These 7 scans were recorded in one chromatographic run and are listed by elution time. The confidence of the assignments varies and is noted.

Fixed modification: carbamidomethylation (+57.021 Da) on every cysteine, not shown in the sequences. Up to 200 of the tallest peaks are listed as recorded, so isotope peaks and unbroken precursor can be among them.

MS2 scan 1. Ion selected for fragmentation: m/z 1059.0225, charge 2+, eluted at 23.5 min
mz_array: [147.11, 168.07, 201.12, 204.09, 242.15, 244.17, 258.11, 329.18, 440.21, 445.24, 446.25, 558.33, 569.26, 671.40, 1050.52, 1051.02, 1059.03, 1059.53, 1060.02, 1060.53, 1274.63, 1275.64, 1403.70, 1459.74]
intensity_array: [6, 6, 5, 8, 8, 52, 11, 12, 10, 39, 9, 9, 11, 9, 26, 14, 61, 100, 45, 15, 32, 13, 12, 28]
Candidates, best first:
  ESLQEAGKSDANTDLIGGSPK	fairly high, 90%
Formula: C87H145N25O36; Theoretical neutral mass: 2116.0284 Da; Backbone bonds with an ion: 7 of 20; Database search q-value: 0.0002; Order taken from the database: E1-A6, G7-K8, S9-D14, G17-S19
Peak labels: 147.11 y_1, 244.17 y_2, 445.24 y_5, 558.33 y_6, 671.40 y_7, 1274.63 y_13, 1459.74 y_15, 440.21 b_4-H2O, 569.26 b_5-H2O, 1050.52 prec-NH3^2, 1059.03 prec^2, 201.12 internal-SL, 242.15 internal-LQ, 258.11 internal-QE, 329.18 internal-SLQ, 446.25 y_5+i, 1051.02 prec-NH3^2+i, 1059.53 prec^2+i, 1275.64 y_13+i

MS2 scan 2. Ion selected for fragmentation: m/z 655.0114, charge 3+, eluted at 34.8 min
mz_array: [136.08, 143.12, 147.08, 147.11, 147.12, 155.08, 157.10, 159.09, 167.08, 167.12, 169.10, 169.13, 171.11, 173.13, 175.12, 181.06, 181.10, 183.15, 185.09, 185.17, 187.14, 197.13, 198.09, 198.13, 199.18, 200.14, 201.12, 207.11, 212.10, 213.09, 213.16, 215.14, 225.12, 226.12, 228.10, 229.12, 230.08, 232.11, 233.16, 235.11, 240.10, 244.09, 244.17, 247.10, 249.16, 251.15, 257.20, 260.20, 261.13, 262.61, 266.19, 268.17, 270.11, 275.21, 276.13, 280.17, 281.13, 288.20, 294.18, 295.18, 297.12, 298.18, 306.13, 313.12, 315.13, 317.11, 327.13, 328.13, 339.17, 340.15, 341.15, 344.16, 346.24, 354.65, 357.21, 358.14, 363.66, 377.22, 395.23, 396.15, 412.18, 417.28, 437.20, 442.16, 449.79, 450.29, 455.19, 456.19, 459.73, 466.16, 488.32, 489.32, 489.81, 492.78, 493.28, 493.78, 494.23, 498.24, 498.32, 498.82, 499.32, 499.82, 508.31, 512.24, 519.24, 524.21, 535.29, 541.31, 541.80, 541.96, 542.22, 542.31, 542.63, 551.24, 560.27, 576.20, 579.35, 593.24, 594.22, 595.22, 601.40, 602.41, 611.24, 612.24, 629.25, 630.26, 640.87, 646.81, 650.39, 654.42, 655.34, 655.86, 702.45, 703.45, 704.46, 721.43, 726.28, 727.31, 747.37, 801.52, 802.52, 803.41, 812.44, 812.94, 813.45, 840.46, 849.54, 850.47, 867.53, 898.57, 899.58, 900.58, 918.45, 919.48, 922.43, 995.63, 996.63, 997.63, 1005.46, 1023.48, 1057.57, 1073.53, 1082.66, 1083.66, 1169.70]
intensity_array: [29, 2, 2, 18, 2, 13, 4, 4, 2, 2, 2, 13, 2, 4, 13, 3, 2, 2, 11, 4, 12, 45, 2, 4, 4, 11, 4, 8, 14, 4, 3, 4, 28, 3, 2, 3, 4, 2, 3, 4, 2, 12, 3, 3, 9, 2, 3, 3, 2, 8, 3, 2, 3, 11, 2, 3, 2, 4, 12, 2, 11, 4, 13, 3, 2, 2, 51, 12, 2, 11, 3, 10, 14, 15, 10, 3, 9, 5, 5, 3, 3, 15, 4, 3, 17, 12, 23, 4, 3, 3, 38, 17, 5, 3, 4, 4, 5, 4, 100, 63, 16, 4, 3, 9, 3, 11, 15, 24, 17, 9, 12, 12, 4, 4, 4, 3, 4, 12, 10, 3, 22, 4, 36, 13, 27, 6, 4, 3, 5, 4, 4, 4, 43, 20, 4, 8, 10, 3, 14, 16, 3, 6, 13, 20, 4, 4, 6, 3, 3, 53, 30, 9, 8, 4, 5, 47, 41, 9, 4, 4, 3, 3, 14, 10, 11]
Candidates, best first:
  (-17.03)-QLDPGGDQSSPPVTLAAAKK	high, 99%
Formula: C85H139N23O30; Theoretical neutral mass: 1962.0058 Da; Backbone bonds with an ion: 17 of 19; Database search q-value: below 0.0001; Order taken from the database: Q1-L2, D7-Q8
Peak labels: 147.11 y_1, 275.21 y_2, 346.24 y_3, 417.28 y_4, 488.32 y_5, 601.40 y_6, 702.45 y_7, 801.52 y_8, 898.57 y_9, 449.79 y_9^2, 995.63 y_10, 498.32 y_10^2, 1082.66 y_11, 1169.70 y_12, 812.44 y_17^2, 541.96 y_17^3, 225.12 b_2, 340.15 b_3, 437.20 b_4, 494.23 b_5, 551.24 b_6, 257.20 y_2-H2O, 489.32 y_10-H2O^2, 640.87 y_13-NH3^2, 207.11 b_2-H2O, 197.13 a_2, 155.08 internal-PG, 157.10 internal-SP-CO, 167.08 internal-SP-H2O, 173.13 internal-VT-CO, 185.09 internal-SP, 187.14 internal-TL-CO, 200.14 internal-AK, 201.12 internal-VT, 212.10 internal-PGG, 213.09 internal-DP, 215.14 internal-TL, 229.12 internal-LD, 230.08 internal-GGD, 244.09 internal-DQ, 270.11 internal-DPG, 280.17 internal-PVT-H2O, 294.18 internal-PPV, 298.18 internal-PVT, 327.13 internal-DPGG, 357.21 internal-TLAA, 358.14 internal-GGDQ, 395.23 internal-PPVT, 455.19 internal-PGGDQ, 508.31 internal-PPVTL, 542.22 internal-PGGDQS, 579.35 internal-PPVTLA, 198.13 a_2+i, 295.18 internal-PPV+i, 328.13 internal-DPGG+i, 341.15 b_3+i, 450.29 y_9^2+i, 456.19 internal-PGGDQ+i, 498.82 y_10^2+i, 499.32 y_10^2+2i, 499.82 y_10^2+3i, 602.41 y_6+i, 703.45 y_7+i, 704.46 y_7+2i, 812.94 y_17^2+i, 813.45 y_17^2+2i, 899.58 y_9+i, 900.58 y_9+2i, 996.63 y_10+i, 997.63 y_10+2i, 1083.66 y_11+i

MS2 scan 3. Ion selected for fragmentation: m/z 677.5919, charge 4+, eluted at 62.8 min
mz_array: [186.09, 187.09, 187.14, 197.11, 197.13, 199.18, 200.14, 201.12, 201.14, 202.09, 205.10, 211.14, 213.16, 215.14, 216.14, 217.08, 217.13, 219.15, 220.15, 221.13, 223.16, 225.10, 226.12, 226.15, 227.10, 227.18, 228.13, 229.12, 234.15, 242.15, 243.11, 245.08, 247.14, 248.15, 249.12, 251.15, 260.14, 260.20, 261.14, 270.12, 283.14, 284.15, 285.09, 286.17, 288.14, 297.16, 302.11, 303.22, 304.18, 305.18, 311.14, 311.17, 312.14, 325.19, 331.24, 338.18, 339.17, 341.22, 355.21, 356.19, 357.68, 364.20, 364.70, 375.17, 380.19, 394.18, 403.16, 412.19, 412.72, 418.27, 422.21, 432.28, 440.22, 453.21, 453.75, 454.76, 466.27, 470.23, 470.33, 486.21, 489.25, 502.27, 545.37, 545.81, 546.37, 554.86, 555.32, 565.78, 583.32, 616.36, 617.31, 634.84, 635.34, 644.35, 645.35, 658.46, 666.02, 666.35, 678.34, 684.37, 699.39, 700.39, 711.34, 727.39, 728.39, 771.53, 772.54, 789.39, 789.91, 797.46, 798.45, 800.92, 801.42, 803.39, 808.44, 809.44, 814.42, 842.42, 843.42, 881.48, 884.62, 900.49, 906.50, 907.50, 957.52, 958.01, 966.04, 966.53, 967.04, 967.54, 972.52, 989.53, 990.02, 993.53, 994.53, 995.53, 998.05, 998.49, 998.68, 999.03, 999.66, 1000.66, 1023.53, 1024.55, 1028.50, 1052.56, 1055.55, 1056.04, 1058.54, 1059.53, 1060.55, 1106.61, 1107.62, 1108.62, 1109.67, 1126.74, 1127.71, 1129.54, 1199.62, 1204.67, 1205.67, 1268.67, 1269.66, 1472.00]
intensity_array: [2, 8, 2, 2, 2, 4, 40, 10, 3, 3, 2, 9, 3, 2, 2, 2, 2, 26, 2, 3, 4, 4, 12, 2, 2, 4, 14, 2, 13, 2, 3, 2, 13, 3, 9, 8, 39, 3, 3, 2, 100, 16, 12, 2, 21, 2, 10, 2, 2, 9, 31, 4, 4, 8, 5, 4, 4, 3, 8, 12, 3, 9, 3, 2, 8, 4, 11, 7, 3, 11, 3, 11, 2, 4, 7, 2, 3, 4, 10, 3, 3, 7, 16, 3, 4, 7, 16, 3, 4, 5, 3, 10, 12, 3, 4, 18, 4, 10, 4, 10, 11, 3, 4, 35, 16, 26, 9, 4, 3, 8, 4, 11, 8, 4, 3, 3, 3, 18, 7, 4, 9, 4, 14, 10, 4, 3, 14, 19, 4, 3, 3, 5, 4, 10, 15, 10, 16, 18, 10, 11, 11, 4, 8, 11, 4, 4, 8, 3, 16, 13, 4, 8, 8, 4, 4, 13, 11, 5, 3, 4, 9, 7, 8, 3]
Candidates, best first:
  YFTWDPTRFPQPLNM(+15.99)LEHLASK	high, 99%
Formula: C126H183N31O34S; Theoretical neutral mass: 2706.3264 Da; Backbone bonds with an ion: 11 of 21; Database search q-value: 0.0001; Order taken from the database: Y1-F2, D5-Q11, P12-L13, N14-M15, S21-K22
Peak labels: 234.15 y_2, 305.18 y_3, 418.27 y_4, 555.32 y_5, 684.37 y_6, 797.46 y_7, 1058.54 y_9, 1268.67 y_11, 634.84 y_11^2, 1055.55 y_18^2, 311.14 b_2, 412.19 b_3, 216.14 y_2-H2O, 201.12 y_4-NH3^2, 666.35 y_6-H2O, 994.53 y_9-CH4SO, 1107.62 y_10-CH4SO, 1204.67 y_11-CH4SO, 989.53 y_17-NH3^2, 394.18 b_3-H2O, 711.34 b_11-H2O^2, 283.14 a_2, 325.19 internal-PLN, 355.21 internal-PTR, 375.17 internal-LNM(+15.99), 380.19 internal-LEH, 403.16 internal-TWD, 470.23 internal-DPTR, 727.39 internal-PTRFPQ, 284.15 a_2+i, 312.14 b_2+i, 635.34 y_11^2+i, 728.39 internal-PTRFPQ+i, 1056.04 y_18^2+i, 1108.62 y_10-CH4SO+i

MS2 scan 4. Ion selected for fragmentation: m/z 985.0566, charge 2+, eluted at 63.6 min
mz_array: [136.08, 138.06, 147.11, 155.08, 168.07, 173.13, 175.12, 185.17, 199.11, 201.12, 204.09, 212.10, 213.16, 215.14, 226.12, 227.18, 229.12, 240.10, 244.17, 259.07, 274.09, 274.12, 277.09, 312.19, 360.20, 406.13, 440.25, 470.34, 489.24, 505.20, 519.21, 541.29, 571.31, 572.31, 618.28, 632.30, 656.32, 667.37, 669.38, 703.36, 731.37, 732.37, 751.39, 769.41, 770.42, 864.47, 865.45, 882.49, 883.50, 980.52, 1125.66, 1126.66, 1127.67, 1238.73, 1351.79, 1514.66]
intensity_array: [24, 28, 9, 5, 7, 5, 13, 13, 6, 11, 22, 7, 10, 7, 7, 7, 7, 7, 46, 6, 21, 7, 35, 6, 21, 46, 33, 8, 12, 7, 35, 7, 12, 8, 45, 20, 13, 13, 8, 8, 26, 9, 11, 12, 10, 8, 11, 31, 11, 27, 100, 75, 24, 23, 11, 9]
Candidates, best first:
  LVM(+15.99)EELLPTLQTDLLPK	high, 99%
Formula: C89H153N19O28S; Theoretical neutral mass: 1968.0853 Da; Backbone bonds with an ion: 9 of 16; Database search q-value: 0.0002; Order taken from the database: L1-V2, P8-D13
Peak labels: 147.11 y_1, 244.17 y_2, 470.34 y_4, 1125.66 y_10, 1238.73 y_11, 213.16 b_2, 360.20 b_3, 489.24 b_4, 618.28 b_5, 731.37 b_6, 669.38 y_6-NH3, 667.37 b_6-CH4SO, 185.17 a_2, 312.19 internal-LPT, 406.13 internal-M(+15.99)EE, 440.25 internal-PTLQ, 505.20 internal-VM(+15.99)EE, 519.21 internal-M(+15.99)EEL, 656.32 internal-PTLQTD, 732.37 b_6+i, 1126.66 y_10+i, 1127.67 y_10+2i

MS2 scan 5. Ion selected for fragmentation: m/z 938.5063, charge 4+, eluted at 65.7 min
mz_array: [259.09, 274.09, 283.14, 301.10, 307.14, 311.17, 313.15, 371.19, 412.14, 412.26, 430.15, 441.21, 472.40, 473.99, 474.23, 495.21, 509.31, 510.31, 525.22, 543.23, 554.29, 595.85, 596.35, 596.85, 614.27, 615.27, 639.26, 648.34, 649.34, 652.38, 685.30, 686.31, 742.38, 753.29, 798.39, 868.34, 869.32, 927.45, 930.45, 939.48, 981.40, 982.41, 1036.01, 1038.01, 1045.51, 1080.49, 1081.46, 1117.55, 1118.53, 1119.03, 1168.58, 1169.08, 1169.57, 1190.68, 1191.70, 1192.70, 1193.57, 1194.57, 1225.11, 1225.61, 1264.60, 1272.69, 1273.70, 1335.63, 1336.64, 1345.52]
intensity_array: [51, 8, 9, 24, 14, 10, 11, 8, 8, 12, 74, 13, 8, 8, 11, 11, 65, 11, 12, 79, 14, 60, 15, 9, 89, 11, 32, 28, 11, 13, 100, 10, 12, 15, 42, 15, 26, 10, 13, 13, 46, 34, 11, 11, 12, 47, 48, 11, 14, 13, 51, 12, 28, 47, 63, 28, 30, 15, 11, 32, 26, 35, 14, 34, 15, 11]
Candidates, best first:
  GKDVNEVFDLLSDM(+15.99)HGTLTFVLIPSQQIKPPPAK	low, 60%
  other	low, 40%
Peak labels: 412.26 y_4, 509.31 y_5, 1190.68 y_11, 595.85 y_11^2, 652.38 y_12^2, 742.38 b_7, 1117.55 b_10, 1118.53 b_20^2, 283.14 b_3-H2O, 313.15 b_6-H2O^2, 1036.01 b_19-H2O^2, 510.31 y_5+i, 596.35 y_11^2+i, 596.85 y_11^2+2i, 1119.03 b_20^2+i, 1191.70 y_11+i, 1192.70 y_11+2i

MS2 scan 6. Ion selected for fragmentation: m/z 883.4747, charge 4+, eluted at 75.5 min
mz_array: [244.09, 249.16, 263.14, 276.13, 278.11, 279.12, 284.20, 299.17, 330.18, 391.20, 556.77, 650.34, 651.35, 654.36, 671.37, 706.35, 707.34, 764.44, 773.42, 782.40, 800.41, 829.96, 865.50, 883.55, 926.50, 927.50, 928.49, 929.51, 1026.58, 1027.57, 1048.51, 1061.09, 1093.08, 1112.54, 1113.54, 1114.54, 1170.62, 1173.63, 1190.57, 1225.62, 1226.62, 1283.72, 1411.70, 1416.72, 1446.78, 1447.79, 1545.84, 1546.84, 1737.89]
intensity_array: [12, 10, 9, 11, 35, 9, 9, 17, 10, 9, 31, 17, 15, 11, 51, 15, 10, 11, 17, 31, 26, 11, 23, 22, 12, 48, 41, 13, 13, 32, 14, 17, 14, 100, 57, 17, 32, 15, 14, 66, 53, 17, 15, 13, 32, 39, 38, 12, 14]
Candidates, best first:
  ALELDRNNADLWYNLAIVYIELKEPNEALK	fairly high, 90%
Formula: C161H252N40O49; Theoretical neutral mass: 3529.8457 Da; Backbone bonds with an ion: 12 of 29; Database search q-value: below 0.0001; Order taken from the database: A1-D10, Y13-L15, E21-L22, P25-K30
Peak labels: 671.37 y_6, 800.41 y_7, 928.49 y_8, 1170.62 y_10, 1283.72 y_11, 1446.78 y_12, 1545.84 y_13, 773.42 y_13^2, 829.96 y_14^2, 865.50 y_15^2, 1112.54 b_10, 556.77 b_10^2, 1225.62 b_11, 1411.70 b_12, 706.35 b_12^2, 654.36 y_6-NH3, 782.40 y_7-H2O, 244.09 internal-NE, 278.11 internal-YN, 284.20 internal-AIV, 299.17 internal-NLA, 391.20 internal-YNL, 279.12 internal-YN+i, 929.51 y_8+i, 1113.54 b_10+i, 1114.54 b_10+2i, 1226.62 b_11+i, 1447.79 y_12+i, 1546.84 y_13+i

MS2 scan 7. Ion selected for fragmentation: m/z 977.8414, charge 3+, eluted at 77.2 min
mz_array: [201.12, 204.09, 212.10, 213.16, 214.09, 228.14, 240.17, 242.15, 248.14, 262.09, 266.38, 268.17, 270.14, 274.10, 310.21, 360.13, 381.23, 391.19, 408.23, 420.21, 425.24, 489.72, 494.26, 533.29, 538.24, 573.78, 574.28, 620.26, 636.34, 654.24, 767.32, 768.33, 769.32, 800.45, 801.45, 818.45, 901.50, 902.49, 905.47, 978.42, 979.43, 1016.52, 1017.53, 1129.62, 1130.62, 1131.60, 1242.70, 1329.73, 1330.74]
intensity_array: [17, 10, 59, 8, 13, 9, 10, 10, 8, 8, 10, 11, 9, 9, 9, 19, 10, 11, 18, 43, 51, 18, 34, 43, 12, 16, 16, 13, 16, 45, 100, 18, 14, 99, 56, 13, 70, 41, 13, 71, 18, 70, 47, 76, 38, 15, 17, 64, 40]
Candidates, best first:
  FM(+15.99)CAQLPNPVLDSISIIDTPGILSGEK	fairly high, 90%
Formula: C129H211N31O42S2; Theoretical neutral mass: 2930.4769 Da; Backbone bonds with an ion: 10 of 26; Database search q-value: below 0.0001; Order taken from the database: F1-Q5, P7-I14, P20-I22, S24-K27
Peak labels: 420.21 y_4, 533.29 y_5, 800.45 y_8, 901.50 y_9, 1016.52 y_10, 1129.62 y_11, 1242.70 y_12, 1329.73 y_13, 654.24 b_5, 767.32 b_6, 201.12 internal-SI, 212.10 internal-PN, 213.16 internal-VL, 242.15 internal-QL, 268.17 internal-PGI, 310.21 internal-PVL, 360.13 internal-CAQ, 408.23 internal-PNPV, 425.24 internal-PVLD, 636.34 internal-PNPVLD, 768.33 b_6+i, 801.45 y_8+i, 902.49 y_9+i, 1017.53 y_10+i, 1130.62 y_11+i, 1330.74 y_13+i

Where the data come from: Sample source (organism): Mus musculus. Sample conditions: strain: GAN-KP gastric cancer cells; material: extracellular vesicles from conditioned medium. The proteins underwent trypsin digestion. These spectra were measured on Q Exactive.